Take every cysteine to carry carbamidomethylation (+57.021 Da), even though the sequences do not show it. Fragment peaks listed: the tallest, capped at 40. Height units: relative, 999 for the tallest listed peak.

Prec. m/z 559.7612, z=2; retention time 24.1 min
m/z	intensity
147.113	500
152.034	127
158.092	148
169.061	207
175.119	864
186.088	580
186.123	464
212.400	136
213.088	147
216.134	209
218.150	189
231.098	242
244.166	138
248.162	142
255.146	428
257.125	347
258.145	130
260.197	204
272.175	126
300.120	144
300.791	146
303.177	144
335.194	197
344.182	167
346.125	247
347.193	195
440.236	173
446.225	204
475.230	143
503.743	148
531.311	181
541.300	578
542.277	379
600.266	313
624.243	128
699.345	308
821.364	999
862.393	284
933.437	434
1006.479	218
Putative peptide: GQAYVCHQR
Probability correct: 0.99
Modifications: only the fixed ones; Precursor error: -0.8 ppm; Explained intensity: 34%; Bonds covered: 7 of 8
Ion assignments: a2 = 158.092, b2-NH3 = 169.061, y1 = 175.119, b2 = 186.088, b3 = 257.125, y2 = 303.177, y3 = 440.236, y4 = 600.266, y5 = 699.345, y6 = 862.393, y7 = 933.437

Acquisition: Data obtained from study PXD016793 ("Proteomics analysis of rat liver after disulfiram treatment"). Taxon: Rattus norvegicus. The sample: strain: Sprague-Dawley; material: liver; treatment: disulfiram; dose: 100 mg/kg body weight; medium: standard diet; time: 12 weeks. Proteolysis: trypsin. Note that the data were acquired on Q Exactive with HCD fragmentation.